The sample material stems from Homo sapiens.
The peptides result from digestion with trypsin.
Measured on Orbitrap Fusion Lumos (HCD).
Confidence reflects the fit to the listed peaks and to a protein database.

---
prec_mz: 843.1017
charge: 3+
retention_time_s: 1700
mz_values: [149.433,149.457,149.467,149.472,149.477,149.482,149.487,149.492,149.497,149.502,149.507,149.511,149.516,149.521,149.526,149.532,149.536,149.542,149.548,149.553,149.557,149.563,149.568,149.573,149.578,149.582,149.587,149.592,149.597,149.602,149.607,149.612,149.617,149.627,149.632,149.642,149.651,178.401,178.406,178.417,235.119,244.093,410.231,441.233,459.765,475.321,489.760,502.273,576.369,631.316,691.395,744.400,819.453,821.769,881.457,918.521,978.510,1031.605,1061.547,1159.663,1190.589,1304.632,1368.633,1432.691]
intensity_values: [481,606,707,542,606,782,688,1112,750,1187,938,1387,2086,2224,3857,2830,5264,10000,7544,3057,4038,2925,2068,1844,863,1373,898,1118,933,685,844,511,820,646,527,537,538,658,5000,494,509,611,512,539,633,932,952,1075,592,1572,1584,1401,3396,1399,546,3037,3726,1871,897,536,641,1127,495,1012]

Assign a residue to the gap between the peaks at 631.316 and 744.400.
The residue matching the gap of 113.084 is leucine or isoleucine (L/I), residue mass 113.084.

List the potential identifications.
[TMTpro]-GITDQVIQNEM[Oxidation]PHIEAQQR
Est. probability: 99%

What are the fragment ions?
  978.510 y8
  819.453 b5
  918.521 b6
  1031.605 b7
  691.395 b4
  631.316 y5
  744.400 y6
  821.769 p-CH4SO+++
  1304.632 y11-CH4SO
  502.273 y4
  1432.691 y12-CH4SO
  489.760 y8++
  475.321 b2
  1061.547 y9-CH4SO
  1190.589 y10-CH4SO
  576.369 b3
  881.457 y7
  441.233 y7++
  1159.663 b8
  1368.633 y11